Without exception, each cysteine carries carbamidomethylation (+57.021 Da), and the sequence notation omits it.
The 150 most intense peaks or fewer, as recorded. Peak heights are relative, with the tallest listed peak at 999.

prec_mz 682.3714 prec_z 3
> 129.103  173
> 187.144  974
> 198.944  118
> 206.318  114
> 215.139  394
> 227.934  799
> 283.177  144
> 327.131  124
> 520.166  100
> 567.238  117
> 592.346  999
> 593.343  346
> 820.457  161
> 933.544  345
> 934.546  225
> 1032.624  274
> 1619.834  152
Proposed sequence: TLASSGGPDNLVLLDPGKYK (confidence 90%)
PTMs: none
Matched intensity: 64%
Backbone bonds with an ion: 4 of 19
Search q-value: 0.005
Protein: Alpha-adducin (Add1, A0AAX6T3R2)
Position in protein: 331-350
Measured neutral mass: 2044.092 Da
Order taken from the database: T1-L2, A3-V12, L14-D15, P16-K20
Ions assigned: y1-H2O at 129.103 | a2 at 187.144 | b2 at 215.139 | int PGK at 283.177 | int PDN at 327.131 | y5 at 592.346 | y7 at 820.457 | y8 at 933.544 | y8 isotope at 934.546

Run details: Organisms in this study: Mus musculus and Heterocephalus glaber. Conditions of this sample: extract: in-gel tryptic digest. Protease: trypsin. The measurements used Orbitrap Exploris 480 as the mass spectrometer and HCD for fragmentation.